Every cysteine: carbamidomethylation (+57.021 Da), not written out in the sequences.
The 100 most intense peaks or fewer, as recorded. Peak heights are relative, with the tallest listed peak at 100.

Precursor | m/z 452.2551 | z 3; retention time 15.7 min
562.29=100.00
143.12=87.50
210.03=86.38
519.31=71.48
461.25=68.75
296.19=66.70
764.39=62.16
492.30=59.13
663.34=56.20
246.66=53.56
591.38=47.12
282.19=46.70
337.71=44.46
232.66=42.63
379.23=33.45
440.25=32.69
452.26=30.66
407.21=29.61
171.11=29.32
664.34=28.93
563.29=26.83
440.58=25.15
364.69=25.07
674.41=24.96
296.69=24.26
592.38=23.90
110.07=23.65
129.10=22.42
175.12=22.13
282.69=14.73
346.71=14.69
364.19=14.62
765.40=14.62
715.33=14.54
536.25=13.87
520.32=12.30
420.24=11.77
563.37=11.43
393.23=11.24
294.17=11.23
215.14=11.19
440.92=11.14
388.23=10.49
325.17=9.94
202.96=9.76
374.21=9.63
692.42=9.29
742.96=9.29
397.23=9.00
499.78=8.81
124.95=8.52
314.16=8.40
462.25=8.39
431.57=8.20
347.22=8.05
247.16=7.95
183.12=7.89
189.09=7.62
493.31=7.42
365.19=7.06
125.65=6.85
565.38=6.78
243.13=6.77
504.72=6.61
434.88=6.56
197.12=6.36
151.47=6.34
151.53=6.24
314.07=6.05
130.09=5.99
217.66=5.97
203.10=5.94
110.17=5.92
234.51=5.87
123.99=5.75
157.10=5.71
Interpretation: HRVVVTTTSQAR
How sure: 0.99
PTMs: none
Chemical formula: C56H99N21O18
Precursor mass error: -3.1 ppm
Intensity explained: 51%
From protein: 3'-5' exoribonuclease HELZ2 (HELZ2, Q9BYK8)
Protein positions: 888-899
Organism: Homo sapiens
Precursor neutral mass: 1353.743 Da
Annotation: 110.07 -> imm. H | 175.12 -> y1 | 189.09 -> internal TS | 197.12 -> b3 2+ | 203.10 -> internal TT | 246.66 -> b4 2+ | 247.16 -> b4 2+ isotope | 294.17 -> b2 | 296.19 -> b5 2+ | 296.69 -> b5 2+ isotope | 337.71 -> b6-H2O 2+ | 346.71 -> b6 2+ | 347.22 -> b6 2+ isotope | 374.21 -> y3 | 388.23 -> b7-H2O 2+ | 393.23 -> b3 | 397.23 -> b7 2+ | 461.25 -> y4 | 462.25 -> y4 isotope | 492.30 -> b4 | 493.31 -> b4 isotope | 562.29 -> y5 | 563.29 -> y5 isotope | 563.37 -> a5 | 591.38 -> b5 | 592.38 -> b5 isotope | 663.34 -> y6 | 664.34 -> y6 isotope | 674.41 -> b6-H2O | 692.42 -> b6 | 764.39 -> y7

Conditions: Taxonomy: Homo sapiens. Sample details: strain: HUVEC; material: endothelial cell lysate immunoprecipitate; genotype: p130Cas 15F mutant overexpression; treatment: VEGF; time: 10 min; extract: p130Cas IP; method: nanoLC-MS/MS Q Exactive, label-free DDA. The sample was digested using trypsin. The spectra were recorded with HCD fragmentation.